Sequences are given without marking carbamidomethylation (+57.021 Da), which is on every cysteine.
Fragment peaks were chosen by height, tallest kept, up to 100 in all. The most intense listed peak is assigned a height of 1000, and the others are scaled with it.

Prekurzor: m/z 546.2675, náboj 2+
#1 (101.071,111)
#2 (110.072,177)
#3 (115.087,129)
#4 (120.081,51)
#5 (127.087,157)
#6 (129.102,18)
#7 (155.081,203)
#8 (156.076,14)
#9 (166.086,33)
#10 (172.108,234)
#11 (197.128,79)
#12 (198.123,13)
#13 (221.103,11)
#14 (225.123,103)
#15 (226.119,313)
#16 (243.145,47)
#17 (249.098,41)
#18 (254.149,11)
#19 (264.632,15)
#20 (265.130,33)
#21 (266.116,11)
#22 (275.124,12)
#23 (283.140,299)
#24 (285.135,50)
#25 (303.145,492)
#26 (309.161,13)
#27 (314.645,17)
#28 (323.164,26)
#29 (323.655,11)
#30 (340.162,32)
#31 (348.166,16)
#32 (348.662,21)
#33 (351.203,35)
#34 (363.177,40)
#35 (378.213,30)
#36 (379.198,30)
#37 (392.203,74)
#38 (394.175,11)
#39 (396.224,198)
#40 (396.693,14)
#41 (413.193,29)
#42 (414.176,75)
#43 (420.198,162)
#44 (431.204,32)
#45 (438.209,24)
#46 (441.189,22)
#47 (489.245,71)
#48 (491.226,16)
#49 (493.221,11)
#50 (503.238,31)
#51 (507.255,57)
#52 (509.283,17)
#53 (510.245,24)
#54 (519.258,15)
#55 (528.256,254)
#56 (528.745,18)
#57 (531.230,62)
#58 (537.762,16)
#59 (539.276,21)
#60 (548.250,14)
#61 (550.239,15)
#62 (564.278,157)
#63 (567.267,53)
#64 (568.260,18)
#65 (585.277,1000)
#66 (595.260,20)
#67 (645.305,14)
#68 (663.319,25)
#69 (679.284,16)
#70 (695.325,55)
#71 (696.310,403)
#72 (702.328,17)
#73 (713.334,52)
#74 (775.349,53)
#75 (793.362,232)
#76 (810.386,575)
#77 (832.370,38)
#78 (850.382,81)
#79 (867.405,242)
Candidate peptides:
* [-17.0265]-QLGPQGPQHF 0.99
Theoretical neutral mass: 1090.5196 Da
Precursor error: +0.8 ppm
Matched intensity: 81%
Bonds covered: 8 of 9
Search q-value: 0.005
Species: Mus musculus
Neutral mass: 1090.520 Da
Fragment ions:
immonium Q: 101.071
immonium H: 110.072
immonium F: 120.081
int GP-CO: 127.087
int GP: 155.081
y1: 166.086
a2: 197.128
int PQ-CO: 198.123
b2: 225.123
int PQ: 226.119
a3: 254.149
int GPQ: 283.140
y2-H2O: 285.135
y2: 303.145
int GPQG: 340.162
y6-NH3(2+): 348.662
a4: 351.203
int PQH: 363.177
b4: 379.198
int LGPQ: 396.224
y3-H2O: 413.193
y3-NH3: 414.176
int GPQH: 420.198
y3: 431.204
b5-H2O: 489.245
b5: 507.255
y4-H2O: 510.245
y4: 528.256
b6: 564.278
y5: 585.277
int PQGPQH: 645.305
y6-NH3: 696.310
y6: 713.334
y7-NH3: 793.362
y7: 810.386
y8-NH3: 850.382
y8: 867.405

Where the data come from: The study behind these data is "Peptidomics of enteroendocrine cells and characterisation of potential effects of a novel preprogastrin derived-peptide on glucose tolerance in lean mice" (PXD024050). Biological source: Mus musculus. FACS-sorted cells or tissue homogenised in 6 M guanidine HCl, 80% acetonitrile precipitation, HLB µElution SPE, reduction and alkylation; nano-flow LC-MS/MS on Q Exactive Plus, data-dependent acquisition, PEAKS identification. Digestion: none; peptides measured without protease treatment.